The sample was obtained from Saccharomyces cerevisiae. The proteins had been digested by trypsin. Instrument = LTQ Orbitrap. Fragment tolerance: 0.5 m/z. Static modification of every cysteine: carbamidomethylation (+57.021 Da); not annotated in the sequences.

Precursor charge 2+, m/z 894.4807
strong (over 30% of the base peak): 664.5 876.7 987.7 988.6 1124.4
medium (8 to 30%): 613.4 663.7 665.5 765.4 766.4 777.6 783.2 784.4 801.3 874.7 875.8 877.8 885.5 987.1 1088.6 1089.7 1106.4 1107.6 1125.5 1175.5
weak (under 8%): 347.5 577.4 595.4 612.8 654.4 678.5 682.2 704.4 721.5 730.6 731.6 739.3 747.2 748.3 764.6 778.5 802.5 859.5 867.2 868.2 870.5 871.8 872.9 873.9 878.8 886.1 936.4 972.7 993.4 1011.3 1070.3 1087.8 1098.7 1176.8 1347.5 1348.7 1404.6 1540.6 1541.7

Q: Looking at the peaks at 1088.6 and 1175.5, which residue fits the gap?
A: Difference 86.9, in line with serine (S) (residue mass 87.0).

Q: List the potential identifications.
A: YGYGGDSTPIIPTLVTK(+6), probability 99%

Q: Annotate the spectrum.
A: 595.4 [b6-H2O], 613.4 [b6], 664.5 [y6], 665.5 [y6+i], 682.2 [b7-H2O], 777.6 [y7], 778.5 [y7+i], 783.2 [b8-H2O], 784.4 [b8-H2O+i], 801.3 [b8], 802.5 [b8+i], 885.5 [parent-H2O^2], 987.7 [y9], 988.6 [y9+i], 993.4 [b10-H2O], 1011.3 [b10], 1088.6 [y10], 1089.7 [y10+i], 1106.4 [b11-H2O], 1107.6 [b11-H2O+i], 1124.4 [b11], 1125.5 [b11+i], 1175.5 [y11]

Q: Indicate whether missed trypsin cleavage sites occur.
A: It has none.

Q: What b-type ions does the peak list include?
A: b6, b8, b10 and b11.